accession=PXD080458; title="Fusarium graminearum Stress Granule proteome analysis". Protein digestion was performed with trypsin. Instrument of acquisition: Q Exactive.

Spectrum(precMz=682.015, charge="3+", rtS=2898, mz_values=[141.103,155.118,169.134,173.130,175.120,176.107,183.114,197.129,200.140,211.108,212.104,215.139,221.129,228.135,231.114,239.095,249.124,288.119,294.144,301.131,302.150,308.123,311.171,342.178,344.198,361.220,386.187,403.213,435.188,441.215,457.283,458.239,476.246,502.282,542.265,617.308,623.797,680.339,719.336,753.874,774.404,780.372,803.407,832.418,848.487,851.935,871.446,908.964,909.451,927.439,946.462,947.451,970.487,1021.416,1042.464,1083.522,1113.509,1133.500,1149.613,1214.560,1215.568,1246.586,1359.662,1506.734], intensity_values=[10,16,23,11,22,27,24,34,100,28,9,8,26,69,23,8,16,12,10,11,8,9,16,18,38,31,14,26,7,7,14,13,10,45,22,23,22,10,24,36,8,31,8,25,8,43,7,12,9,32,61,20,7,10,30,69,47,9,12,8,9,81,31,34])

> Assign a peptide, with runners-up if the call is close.
NLNPVFIYHNLNEDSVR (near certain, 99%)

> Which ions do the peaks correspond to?
y1 = 175.120 | y3 = 361.220 | y4 = 476.246 | y6 = 719.336 | y7 = 832.418 | y8 = 946.462 | y9 = 1083.522 | y9^2 = 542.265 | y10 = 1246.586 | y10^2 = 623.797 | y11 = 1359.662 | y11^2 = 680.339 | y12 = 1506.734 | y12^2 = 753.874 | y13^2 = 803.407 | y14^2 = 851.935 | y15^2 = 908.964 | b2 = 228.135 | b3 = 342.178 | y3-17 = 344.198 | y4-18 = 458.239 | y5-18^2 = 294.144 | b2-17 = 211.108 | a2 = 200.140 | PV-28 internal = 169.134 | PV internal = 197.129 | NP internal = 212.104 | YH internal = 301.131 | NPV internal = 311.171 | PVFI internal = 457.283
Further peaks fit a co-eluting peptide: FTADFYDVPMR/2 at m/z 681.31, with b2 = 249.124 | y3 = 403.213 | b4 = 435.188 | y4 = 502.282 | y5 = 617.308 | y6 = 780.372 | y7 = 927.439 | y8 = 1042.464 | y9 = 1113.509 | y10 = 1214.560